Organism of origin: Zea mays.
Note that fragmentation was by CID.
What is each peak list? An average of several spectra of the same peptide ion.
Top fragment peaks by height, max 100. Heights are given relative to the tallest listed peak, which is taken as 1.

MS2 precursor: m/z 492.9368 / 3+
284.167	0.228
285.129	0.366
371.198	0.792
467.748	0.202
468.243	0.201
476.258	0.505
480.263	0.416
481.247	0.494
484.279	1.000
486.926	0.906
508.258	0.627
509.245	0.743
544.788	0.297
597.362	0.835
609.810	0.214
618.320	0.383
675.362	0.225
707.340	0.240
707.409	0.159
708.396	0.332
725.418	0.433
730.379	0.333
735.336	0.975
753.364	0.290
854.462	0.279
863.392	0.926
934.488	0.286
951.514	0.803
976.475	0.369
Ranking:
1. QLFHPEQLISHK | high
PTMs: none
Explained intensity: 86%
Order taken from the database: Q1-L2, H11-K12
Annotation: 284.167: y2 | 285.129: internal FH | 371.198: y3 | 467.748: y8-NH3^2+ | 468.243: internal PEQL | 476.258: y8^2+ | 484.279: y4 | 486.926: precursor-H2O^3+ | 508.258: b4-H2O | 509.245: b4-NH3 | 544.788: y9^2+ | 597.362: y5 | 609.810: y10-NH3^2+ | 618.320: y10^2+ | 707.409: y6-H2O | 708.396: y6-NH3 | 725.418: y6 | 735.336: b6-NH3 | 854.462: y7 | 863.392: b7-NH3 | 934.488: y8-NH3 | 951.514: y8 | 976.475: b8-NH3